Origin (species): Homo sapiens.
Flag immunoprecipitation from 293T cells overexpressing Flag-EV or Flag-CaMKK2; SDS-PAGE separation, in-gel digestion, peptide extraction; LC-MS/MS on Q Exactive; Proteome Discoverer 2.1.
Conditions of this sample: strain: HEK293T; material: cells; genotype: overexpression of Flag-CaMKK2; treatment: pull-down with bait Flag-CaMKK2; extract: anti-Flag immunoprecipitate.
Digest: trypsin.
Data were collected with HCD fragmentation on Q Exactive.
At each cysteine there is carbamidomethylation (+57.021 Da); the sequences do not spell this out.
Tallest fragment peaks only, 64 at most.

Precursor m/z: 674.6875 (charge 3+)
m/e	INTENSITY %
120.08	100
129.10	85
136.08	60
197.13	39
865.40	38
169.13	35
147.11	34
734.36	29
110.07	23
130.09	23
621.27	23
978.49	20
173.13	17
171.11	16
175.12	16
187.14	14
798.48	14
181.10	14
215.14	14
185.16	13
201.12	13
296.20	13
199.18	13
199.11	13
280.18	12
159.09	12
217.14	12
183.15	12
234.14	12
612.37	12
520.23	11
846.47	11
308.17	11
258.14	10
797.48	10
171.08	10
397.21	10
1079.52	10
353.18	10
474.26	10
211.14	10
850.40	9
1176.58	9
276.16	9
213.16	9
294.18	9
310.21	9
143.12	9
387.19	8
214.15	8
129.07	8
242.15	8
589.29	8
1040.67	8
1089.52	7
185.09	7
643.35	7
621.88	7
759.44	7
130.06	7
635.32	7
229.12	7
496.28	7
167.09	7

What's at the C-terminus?
Lysine (K).

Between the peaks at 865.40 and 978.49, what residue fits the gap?
The distance between the peaks is 113.09, which fits the residue mass of leucine or isoleucine (L/I), 113.08.

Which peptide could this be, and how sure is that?
#1 STKPVVFSPTLMLTDEEK | 0.99

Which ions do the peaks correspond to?
120.08 is imm(F), 129.10 is y1-H2O, 130.09 is y1-NH3, 147.11 is y1, 171.08 is b2-H2O, 199.11 is b4-NH3^2+, 258.14 is y2-H2O, 276.16 is y2, 296.20 is int PVV, 387.19 is y3-H2O, 397.21 is b4-NH3, 496.28 is b5-NH3, 520.23 is y4, 612.37 is b6, 621.27 is y5, 734.36 is y6, 759.44 is b7, 846.47 is b8, 865.40 is y7, 978.49 is y8, 1079.52 is y9, 1176.58 is y10

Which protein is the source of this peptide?
Ubiquitin carboxyl-terminal hydrolase 8 (USP8, P40818), residues 445 to 462.

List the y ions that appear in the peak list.
y1, y2, y4, y5, y6, y7, y8, y9 and y10.

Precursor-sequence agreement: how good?
Calculated m/z 674.6870 implies an error of +0.8 ppm.